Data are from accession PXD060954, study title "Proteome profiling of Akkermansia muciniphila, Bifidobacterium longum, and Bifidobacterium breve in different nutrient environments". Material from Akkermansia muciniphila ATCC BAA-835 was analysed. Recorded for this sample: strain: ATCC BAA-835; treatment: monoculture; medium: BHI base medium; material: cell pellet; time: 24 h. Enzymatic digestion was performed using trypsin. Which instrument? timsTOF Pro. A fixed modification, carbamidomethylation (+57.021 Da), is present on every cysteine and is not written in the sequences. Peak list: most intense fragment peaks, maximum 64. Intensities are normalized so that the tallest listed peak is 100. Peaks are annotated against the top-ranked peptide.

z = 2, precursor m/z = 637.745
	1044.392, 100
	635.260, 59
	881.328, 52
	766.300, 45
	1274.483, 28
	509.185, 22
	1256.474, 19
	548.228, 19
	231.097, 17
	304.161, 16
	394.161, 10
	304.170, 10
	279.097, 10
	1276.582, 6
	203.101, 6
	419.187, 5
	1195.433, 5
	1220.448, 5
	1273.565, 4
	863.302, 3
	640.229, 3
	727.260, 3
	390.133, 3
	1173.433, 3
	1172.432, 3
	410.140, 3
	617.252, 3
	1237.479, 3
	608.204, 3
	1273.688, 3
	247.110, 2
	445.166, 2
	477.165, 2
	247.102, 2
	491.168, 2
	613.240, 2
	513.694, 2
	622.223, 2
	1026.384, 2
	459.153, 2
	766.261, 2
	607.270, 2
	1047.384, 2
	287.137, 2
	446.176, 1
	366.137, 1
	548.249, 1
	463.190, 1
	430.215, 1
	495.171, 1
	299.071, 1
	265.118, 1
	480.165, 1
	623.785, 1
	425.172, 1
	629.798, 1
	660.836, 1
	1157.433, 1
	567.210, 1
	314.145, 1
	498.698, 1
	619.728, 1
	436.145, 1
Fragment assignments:
304.161	y2 +ER
419.187	y3 +D
548.228	y4 +E
635.260	y5 +S
766.300	y6 +M
881.328	y7 +D
1044.392	y8 +Y
1173.433	y9 +E
231.097	b2 +TE
394.161	b3 +Y
509.185	b4 +D
640.229	b5 +M
727.260	b6 +S
287.137	y2-NH3
617.252	y5-H2O
1026.384	y8-H2O
513.694	y8-H2O++
622.223	b5-H2O
203.101	a2
1274.483	precursor
279.097	internal-YD
410.140	internal-YDM
ID: TEYDMSEDER
ID confidence: firm, 99%
Next best: -
Modified residues: none
Molecular formula: C50H75N13O24S
Explained intensity: 79%
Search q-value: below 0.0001
Source protein: CTP synthase (pyrG, B2ULX0)
Organism: Akkermansia muciniphila
Residues whose order the peaks leave open: E9-R10